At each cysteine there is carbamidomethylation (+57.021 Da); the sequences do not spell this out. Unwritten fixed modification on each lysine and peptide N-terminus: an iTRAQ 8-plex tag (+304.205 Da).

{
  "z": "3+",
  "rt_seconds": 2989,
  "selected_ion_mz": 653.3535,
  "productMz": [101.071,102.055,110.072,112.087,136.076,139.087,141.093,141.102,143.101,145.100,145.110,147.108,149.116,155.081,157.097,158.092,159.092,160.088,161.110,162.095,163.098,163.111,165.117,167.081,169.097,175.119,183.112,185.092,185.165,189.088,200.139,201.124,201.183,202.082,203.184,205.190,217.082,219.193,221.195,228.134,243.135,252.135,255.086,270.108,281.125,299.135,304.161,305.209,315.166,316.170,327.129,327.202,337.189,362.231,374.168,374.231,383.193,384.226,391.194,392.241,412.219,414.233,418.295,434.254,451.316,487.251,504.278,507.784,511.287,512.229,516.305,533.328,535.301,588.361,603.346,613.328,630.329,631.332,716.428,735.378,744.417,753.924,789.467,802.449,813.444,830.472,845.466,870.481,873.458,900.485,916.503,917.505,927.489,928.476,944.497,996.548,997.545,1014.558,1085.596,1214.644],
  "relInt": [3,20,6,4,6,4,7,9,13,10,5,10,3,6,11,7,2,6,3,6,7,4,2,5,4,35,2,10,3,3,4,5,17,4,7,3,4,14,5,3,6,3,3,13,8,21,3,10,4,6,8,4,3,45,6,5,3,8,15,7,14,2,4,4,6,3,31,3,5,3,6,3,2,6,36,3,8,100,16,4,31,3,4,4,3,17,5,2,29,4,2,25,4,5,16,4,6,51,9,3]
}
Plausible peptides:
1. GPGDLEAPSNLVISER	99%
Modified residues: only the fixed ones; Elemental formula: C77[13C]7H140N23[15N]O29; Calculated monoisotopic mass: 1957.0423 Da; Precursor mass error: -1.9 ppm; Bond coverage: 14 of 15; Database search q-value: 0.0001; Taxon: Homo sapiens
Labelled peaks: 102.055 Imm-E | 112.087 Imm-R-NH3 | 141.102 internal AP-CO | 155.081 internal PG | 157.097 internal PS-CO | 158.092 y1-NH3+ | 167.081 internal PS-H2O | 169.097 internal AP | 175.119 y1+ | 183.112 internal IS-H2O | 185.092 internal PS | 189.088 internal SE-CO | 200.139 internal NL-CO | 201.124 internal IS | 202.082 internal SN | 217.082 internal SE | 228.134 internal NL | 243.135 internal LE | 270.108 internal PGD | 281.125 internal PSN-H2O | 299.135 internal PSN | 304.161 y2+ | 315.166 internal SNL | 327.202 internal NLV | 362.231 b1+ | 374.168 y3-NH3+ | 383.193 internal PGDL | 391.194 y3+ | 412.219 internal PSNL | 414.233 internal SNLV | 487.251 y4-NH3+ | 504.278 y4+ | 507.784 y9++ | 511.287 internal PSNLV | 516.305 b3+ | 603.346 y5+ | 613.328 b4-H2O+ | 631.332 b4+ | 716.428 y6+ | 744.417 b5+ | 813.444 y7-NH3+ | 830.472 y7+ | 845.466 a6+ | 873.458 b6+ | 900.485 y8-NH3+ | 916.503 a7+ | 917.505 y8+ | 944.497 b7+ | 996.548 y9-H2O+ | 1014.558 y9+ | 1085.596 y10+ | 1214.644 y11+

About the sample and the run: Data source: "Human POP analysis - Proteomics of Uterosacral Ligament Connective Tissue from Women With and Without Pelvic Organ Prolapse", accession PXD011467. This one is from Homo sapiens. Recorded for this sample: material: uterosacral ligament connective tissue. Protease: trypsin. Measured on Q Exactive.